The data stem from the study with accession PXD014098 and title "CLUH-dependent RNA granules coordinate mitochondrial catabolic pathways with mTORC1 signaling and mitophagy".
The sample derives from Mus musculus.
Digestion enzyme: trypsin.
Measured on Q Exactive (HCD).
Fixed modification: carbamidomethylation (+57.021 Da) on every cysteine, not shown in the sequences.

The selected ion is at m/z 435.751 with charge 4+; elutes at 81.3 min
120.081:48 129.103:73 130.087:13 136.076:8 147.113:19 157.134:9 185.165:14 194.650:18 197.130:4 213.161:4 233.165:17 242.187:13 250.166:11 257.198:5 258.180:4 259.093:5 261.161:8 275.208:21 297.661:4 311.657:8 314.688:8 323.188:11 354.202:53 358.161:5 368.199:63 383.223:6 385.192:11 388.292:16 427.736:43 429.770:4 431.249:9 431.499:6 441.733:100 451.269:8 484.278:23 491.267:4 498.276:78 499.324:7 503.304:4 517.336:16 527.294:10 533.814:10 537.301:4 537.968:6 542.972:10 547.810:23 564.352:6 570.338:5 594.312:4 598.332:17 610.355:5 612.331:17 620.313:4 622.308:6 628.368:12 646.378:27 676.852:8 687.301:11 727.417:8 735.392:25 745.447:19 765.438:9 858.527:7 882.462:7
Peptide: IQREAHFLVEELKK
Posterior probability: 0.99
Other contenders: n/a
PTMs: none | Explained intensity: 75% | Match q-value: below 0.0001 | Observed mass: 1738.975 Da
Peak labels:
120.081 48 imm(F)
129.103 73 y(1)-H2O
130.087 13 y(1)-NH3
136.076 8 n/a
147.113 19 y(1)
157.134 9 n/a
185.165 14 LV-CO internal
194.650 18 y(3)++
197.130 4 n/a
213.161 4 LV internal
233.165 17 FL-CO internal
242.187 13 LK internal
250.166 11 y(4)-H2O++
257.198 5 y(2)-H2O
258.180 4 y(2)-NH3
259.093 5 EE internal
261.161 8 FL internal
275.208 21 y(2)
297.661 4 n/a
311.657 8 n/a
314.688 8 y(5)-H2O++
323.188 11 n/a
354.202 53 n/a
358.161 5 VEE internal
368.199 63 b(6)++
383.223 6 n/a
385.192 11 n/a
388.292 16 y(3)
427.736 43 n/a
429.770 4 y(7)++
431.249 9 precursor-H2O++++
431.499 6 precursor-NH3++++
441.733 100 b(7)++
451.269 8 n/a
484.278 23 n/a
491.267 4 n/a
498.276 78 b(8)++
499.324 7 y(4)-H2O
503.304 4 y(8)++
517.336 16 y(4)
527.294 10 b(4)
533.814 10 n/a
537.301 4 n/a
537.968 6 n/a
542.972 10 y(13)+++
547.810 23 b(9)++
564.352 6 n/a
570.338 5 a(5)
594.312 4 n/a
598.332 17 b(5)
610.355 5 n/a
612.331 17 b(10)++
620.313 4 n/a
622.308 6 n/a
628.368 12 y(5)-H2O
646.378 27 y(5)
676.852 8 b(11)++
687.301 11 n/a
727.417 8 n/a
735.392 25 b(6)
745.447 19 y(6)
765.438 9 n/a
858.527 7 y(7)
882.462 7 b(7)